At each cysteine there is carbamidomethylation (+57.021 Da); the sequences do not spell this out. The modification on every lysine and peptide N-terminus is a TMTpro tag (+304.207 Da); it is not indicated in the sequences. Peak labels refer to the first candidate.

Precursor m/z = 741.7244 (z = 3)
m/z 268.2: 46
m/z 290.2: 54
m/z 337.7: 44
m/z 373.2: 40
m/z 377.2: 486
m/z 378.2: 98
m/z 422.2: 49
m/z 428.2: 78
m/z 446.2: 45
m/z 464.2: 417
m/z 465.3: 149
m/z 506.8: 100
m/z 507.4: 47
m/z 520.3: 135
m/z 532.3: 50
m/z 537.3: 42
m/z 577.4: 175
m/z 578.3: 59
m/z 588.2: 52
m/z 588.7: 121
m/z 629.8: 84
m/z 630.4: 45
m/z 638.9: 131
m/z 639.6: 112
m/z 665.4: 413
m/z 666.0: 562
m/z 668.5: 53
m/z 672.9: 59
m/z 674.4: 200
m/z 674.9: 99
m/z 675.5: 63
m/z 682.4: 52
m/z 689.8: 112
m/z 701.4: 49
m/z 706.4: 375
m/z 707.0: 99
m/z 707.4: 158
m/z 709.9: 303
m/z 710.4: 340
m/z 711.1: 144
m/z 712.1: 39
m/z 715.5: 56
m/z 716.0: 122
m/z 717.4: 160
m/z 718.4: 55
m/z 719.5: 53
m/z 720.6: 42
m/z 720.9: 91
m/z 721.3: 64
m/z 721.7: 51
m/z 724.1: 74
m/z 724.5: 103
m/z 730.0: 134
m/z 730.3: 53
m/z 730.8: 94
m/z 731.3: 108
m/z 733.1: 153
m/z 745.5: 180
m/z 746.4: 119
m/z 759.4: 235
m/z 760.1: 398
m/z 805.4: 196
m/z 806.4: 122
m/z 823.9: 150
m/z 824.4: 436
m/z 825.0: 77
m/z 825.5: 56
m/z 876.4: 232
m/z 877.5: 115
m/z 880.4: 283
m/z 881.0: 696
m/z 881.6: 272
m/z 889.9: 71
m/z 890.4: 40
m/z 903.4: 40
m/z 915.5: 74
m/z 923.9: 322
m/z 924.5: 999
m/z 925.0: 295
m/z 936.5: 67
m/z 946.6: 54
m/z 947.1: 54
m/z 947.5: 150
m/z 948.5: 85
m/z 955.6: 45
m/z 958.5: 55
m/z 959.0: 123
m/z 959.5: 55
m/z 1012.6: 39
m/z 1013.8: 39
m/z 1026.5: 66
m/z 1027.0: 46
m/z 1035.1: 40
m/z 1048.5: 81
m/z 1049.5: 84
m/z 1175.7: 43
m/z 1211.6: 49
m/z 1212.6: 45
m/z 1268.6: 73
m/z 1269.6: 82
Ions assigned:
* 290.2 = y2
* 377.2 = y3
* 378.2 = y3 M+1
* 446.2 = y4-H2O
* 464.2 = y4
* 465.3 = y4 M+1
* 520.3 = b2
* 577.4 = y5
* 578.3 = y5 M+1
* 638.9 = b10 2+
* 665.4 = b11-H2O 2+
* 674.4 = b4
* 706.4 = y6
* 709.9 = b12 2+
* 717.4 = a5
* 745.5 = b5
* 759.4 = b13 2+
* 805.4 = y7
* 806.4 = y7 M+1
* 824.4 = b14 2+
* 876.4 = y8
* 877.5 = y8 M+1
* 881.0 = b15 2+
* 924.5 = b16 2+
* 947.5 = y9
* 948.5 = y9 M+1
* 955.6 = b7
* 1012.6 = b8
* 1048.5 = y10
* 1175.7 = b9
* 1211.6 = y11
* 1212.6 = y11 M+1
* 1268.6 = y12
Plausible peptides:
* TNPGAPLGYTAAVELSSDR | firm, 99%
Modifications: only the fixed ones | Monoisotopic mass: 2222.1504 Da | Error: +0.5 ppm | Explained intensity: 50% | Protein: CobQ/CobB/MinD/ParA nucleotide binding domain-containing protein (KY5_5862c, A0A291QGF3) | Position in protein: 628-646 | Organism: Streptomyces formicae | Measured neutral mass: 2222.151 Da | Stretches of unproven order: T1-N2, P3-G4, P6-L7, D18-R19

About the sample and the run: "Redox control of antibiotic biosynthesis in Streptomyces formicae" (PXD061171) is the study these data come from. Organism: Streptomyces formicae. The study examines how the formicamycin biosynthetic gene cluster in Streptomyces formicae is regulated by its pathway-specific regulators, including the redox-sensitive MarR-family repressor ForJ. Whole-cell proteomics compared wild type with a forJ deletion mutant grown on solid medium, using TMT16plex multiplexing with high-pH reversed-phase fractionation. Conditions of this sample: material: whole-cell biomass; medium: SFM agar; time: 5 days growth. The protease here was trypsin. Instrument = Orbitrap Eclipse; fragmentation = CID. Expect fragment mass errors of up to 0.5 m/z.